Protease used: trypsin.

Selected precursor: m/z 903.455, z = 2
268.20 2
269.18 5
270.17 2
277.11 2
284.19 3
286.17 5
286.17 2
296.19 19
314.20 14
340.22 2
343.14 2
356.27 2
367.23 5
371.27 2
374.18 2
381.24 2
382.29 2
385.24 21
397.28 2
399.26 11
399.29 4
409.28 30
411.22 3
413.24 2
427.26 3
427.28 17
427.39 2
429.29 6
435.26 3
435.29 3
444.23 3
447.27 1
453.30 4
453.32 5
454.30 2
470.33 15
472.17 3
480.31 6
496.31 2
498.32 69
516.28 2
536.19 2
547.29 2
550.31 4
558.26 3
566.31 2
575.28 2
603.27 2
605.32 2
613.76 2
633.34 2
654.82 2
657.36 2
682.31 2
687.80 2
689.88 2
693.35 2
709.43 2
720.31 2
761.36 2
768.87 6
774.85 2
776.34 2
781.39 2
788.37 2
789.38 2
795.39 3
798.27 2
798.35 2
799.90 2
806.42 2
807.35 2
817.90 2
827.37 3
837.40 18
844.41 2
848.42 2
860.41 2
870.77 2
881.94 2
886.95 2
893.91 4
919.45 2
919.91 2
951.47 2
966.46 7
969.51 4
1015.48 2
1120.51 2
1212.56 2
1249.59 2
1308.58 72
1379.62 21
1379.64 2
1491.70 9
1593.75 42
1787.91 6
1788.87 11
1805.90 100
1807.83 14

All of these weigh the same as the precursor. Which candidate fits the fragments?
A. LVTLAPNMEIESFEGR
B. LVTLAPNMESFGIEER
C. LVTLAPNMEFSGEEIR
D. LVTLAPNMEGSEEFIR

Selected: D, LVTLAPNMEGSEEFIR.

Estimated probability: 0.99
Matched peaks: precursor at 1805.90; y_11 at 1308.58; b_5 at 498.32; y_14 at 1593.75; b_4-H2O at 409.28; VTLA internal at 385.24; y_12 at 1379.62; b_3-H2O at 296.19; y_7 at 837.40; b_4 at 427.28; b_3 at 314.20; y_8 at 966.46; b_5-H2O at 480.31; a_4 at 399.29; b_9 at 969.51; y_3 at 435.26; PNM internal at 343.14; TLA internal at 286.17; y_5 at 693.35; b_7 at 709.43; y_14-H2O++ at 788.37; y_4-NH3 at 547.29